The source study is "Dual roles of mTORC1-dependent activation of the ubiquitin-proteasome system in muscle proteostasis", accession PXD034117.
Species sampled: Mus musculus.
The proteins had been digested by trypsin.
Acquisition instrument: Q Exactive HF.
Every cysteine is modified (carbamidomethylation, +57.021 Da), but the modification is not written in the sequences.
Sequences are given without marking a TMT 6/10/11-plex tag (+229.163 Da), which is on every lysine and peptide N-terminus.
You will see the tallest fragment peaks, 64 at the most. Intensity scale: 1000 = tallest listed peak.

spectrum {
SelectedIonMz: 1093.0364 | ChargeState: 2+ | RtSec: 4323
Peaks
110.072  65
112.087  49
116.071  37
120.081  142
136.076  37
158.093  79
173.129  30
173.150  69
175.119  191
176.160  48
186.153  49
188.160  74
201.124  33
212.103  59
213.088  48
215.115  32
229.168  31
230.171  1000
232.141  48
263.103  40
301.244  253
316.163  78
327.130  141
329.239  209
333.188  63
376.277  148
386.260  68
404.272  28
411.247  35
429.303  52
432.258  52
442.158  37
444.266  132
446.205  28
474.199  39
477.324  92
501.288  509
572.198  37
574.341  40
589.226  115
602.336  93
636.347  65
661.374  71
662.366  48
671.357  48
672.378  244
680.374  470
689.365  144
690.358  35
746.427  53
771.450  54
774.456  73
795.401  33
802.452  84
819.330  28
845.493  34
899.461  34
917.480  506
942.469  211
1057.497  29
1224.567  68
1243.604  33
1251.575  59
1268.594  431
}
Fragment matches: Imm-R-17 = 112.087; Imm-F = 120.081; y(1)-17 = 158.093; int SL-28 = 173.129; y(1) = 175.119; int SL = 201.124; int PN = 212.103; int DP = 213.088; y(2)-17 = 215.115; whole tag = 230.171; y(2) = 232.141; int DF = 263.103; a(1) = 301.244; y(3)-17 = 316.163; int DPN = 327.130; b(1) = 329.239; y(3) = 333.188; b(2) = 386.260; y(4) = 432.258; int DPND = 442.158; int PNDF = 474.199; b(3) = 501.288; a(4) = 574.341; int PNDFD = 589.226; b(4) = 602.336; a(5) = 661.374; y(6)-18 = 662.366; b(5)-18 = 671.357; y(6) = 680.374; b(5) = 689.365; a(6) = 774.456; y(7) = 795.401; b(6) = 802.452; b(7)-18 = 899.461; b(7) = 917.480; y(8) = 942.469; y(9) = 1057.497; b(10) = 1243.604; y(11)-17 = 1251.575; y(11) = 1268.594
Sequence: VGDTSLDPNDFDFTVTGR
Estimated confidence: very strong, 99%
Chemical formula: C92[13C]4H146N23[15N]O34 | Precursor error: +2.0 ppm | Cleavages seen: 15 of 17 | From protein: Methyl-CpG-binding protein 2 (Mecp2, Q9Z2D6) | Taxon: Mus musculus | Precursor neutral mass: 2184.058 Da